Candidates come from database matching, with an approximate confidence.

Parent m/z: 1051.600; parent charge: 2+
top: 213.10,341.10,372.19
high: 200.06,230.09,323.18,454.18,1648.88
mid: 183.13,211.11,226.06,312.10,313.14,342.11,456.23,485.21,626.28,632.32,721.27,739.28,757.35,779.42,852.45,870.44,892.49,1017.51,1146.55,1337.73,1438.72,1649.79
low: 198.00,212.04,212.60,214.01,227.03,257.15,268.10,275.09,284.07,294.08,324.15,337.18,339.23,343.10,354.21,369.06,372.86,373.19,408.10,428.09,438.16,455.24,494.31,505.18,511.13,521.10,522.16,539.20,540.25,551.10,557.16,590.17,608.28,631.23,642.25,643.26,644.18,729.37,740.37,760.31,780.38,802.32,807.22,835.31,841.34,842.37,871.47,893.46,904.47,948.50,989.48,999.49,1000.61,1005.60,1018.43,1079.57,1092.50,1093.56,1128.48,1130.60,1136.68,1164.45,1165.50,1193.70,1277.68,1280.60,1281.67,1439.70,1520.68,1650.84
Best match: [+27.9949]-IAQLPLTGSTSIIFFLPQK, probability 0.85 or anything else, probability 0.15
Mods: formylation on the N-terminus
Chemical formula: C100H160N22O27
Precursor neutral mass: 2101.185 Da
Peak assignments:
213.10	b2
257.15	y2-18
275.09	y2
323.18	b3-18
341.10	b3
354.21	y3-18
372.19	y3
454.18	b4
455.24	b4 M+1
485.21	y4
632.32	y5
779.42	y6
780.38	y6 M+1
892.49	y7
893.46	y7 M+1
1005.60	y8
1079.57	b11-18
1092.50	y9
1093.56	y9 M+1
1193.70	y10
1280.60	y11
1281.67	y11 M+1
1337.73	y12
1438.72	y13
1439.70	y13 M+1
1648.88	y15
1649.79	y15 M+1

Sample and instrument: Proteins were cut into peptides with trypsin. Ions fragmented via HCD. Low-resolution MS/MS; allow 0.5 m/z on fragment masses.